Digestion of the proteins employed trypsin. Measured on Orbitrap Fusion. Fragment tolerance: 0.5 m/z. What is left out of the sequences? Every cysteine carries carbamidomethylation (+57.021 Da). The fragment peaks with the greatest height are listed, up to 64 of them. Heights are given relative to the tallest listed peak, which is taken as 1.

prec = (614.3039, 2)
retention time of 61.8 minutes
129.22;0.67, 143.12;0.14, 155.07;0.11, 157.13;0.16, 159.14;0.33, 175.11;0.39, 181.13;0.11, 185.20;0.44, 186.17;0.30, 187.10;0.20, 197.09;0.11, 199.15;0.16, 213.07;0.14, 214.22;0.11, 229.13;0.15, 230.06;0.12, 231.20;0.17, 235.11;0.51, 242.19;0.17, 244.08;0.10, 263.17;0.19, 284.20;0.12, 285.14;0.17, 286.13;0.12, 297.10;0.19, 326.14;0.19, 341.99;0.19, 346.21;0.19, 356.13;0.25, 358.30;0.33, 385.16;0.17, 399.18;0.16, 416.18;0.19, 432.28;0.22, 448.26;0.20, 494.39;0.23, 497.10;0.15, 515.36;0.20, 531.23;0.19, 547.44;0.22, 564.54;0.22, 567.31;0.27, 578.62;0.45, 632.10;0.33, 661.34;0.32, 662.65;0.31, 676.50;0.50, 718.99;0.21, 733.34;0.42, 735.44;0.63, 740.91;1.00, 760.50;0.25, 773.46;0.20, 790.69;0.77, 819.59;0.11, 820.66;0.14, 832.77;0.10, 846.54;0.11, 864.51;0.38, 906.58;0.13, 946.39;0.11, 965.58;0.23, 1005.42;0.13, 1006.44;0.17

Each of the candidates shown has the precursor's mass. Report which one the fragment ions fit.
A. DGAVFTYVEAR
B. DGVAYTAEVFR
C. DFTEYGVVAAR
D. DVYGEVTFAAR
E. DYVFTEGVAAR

C, DFTEYGVVAAR. Match counts for b and y ions: 2 for A, 2 for B, 8 for C, 2 for D and 2 for E.

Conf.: 99%
Identified fragments: 175.11 = y1 +R, 416.18 = y4 +VAA, 515.36 = y5 +V, 735.44 = y7 +YG, 864.51 = y8 +E, 965.58 = y9 +T, 263.17 = b2 +DF, 157.13 = y1-H2O, 229.13 = y2-NH3, 399.18 = y4-NH3, 346.21 = b3-H2O, 235.11 = a2